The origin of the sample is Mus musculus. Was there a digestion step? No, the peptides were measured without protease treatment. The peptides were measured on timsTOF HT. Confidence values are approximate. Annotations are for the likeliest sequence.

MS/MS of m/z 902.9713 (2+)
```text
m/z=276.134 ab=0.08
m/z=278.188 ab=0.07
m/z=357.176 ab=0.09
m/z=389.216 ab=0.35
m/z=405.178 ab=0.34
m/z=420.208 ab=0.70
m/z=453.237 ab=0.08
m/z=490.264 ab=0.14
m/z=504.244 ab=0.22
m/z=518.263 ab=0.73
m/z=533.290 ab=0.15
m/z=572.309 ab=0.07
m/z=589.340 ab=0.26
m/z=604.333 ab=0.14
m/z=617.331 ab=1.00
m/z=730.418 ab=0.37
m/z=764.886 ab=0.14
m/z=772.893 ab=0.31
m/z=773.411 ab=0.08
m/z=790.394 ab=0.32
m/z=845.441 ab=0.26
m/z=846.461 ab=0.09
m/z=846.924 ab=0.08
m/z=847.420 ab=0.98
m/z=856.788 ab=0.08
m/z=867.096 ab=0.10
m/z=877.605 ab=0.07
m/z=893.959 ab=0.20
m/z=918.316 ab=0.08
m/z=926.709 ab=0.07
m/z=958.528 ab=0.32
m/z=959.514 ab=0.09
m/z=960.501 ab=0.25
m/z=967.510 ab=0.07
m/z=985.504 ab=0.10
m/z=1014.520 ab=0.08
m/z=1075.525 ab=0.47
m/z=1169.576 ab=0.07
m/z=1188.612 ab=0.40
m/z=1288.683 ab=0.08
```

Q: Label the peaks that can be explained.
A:
- 420.208: y(4)
- 533.290: y(5)
- 604.333: y(6)
- 790.394: y(8)
- 847.420: y(9)
- 960.501: y(10)
- 1075.525: y(11)
- 1188.612: y(12)
- 772.893: y(15)²⁺
- 389.216: b(3)
- 518.263: b(4)
- 617.331: b(5)
- 730.418: b(6)
- 845.441: b(7)
- 958.528: b(8)
- 490.264: a(4)
- 893.959: p-H2O²⁺
- 276.134: FQ internal
- 357.176: QEV internal
- 405.178: FQE internal
- 504.244: FQEV internal

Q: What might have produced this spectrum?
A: IFQEVIDLGGEAIKGSE (prob. 99%)